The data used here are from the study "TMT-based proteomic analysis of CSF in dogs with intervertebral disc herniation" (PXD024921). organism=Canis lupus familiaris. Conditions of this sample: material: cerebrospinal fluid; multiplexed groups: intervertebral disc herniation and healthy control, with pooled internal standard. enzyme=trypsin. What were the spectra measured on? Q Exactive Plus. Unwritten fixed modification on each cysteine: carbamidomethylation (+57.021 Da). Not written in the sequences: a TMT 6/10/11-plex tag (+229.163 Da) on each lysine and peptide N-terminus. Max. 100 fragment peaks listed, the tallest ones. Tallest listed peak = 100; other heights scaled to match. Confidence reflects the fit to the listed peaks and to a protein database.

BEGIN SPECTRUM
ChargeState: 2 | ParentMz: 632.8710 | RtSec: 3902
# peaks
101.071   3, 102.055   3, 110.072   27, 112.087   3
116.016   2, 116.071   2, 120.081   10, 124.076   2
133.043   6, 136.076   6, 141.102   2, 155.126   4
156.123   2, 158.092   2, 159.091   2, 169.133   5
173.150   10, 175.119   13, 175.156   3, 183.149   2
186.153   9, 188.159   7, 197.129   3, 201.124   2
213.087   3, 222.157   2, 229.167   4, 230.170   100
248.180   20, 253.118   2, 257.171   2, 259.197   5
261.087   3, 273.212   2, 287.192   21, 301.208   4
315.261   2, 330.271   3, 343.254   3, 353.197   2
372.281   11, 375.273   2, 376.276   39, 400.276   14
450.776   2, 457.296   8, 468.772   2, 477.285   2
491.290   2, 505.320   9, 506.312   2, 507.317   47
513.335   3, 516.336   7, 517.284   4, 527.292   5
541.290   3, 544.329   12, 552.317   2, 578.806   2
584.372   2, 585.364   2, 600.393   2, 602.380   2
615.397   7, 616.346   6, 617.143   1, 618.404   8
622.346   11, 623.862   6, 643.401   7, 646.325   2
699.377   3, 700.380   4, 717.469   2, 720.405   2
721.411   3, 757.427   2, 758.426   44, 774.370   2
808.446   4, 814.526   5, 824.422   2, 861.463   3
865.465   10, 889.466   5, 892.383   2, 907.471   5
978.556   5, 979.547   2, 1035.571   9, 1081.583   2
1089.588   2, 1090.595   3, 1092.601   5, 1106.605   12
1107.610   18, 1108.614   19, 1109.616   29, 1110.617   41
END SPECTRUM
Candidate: GLGSVDMK (confidence 0.99)
Modifications: only the fixed ones
Precursor error: +0.9 ppm
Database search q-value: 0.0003
Residues the ladder does not order: none
Fragment assignments: 230.17: tag ion, 507.32: y2, 758.43: b6, 376.28: y1, 287.19: b1, 400.28: b2, 544.33: b4, 372.28: a2, 622.35: y3, 865.47: y6, 457.30: b3, 643.40: b5, 516.34: a4, 623.86: precursor-H2O(2+), 889.47: b7, 259.20: a1, 978.56: y7, 808.45: y5, 721.41: y4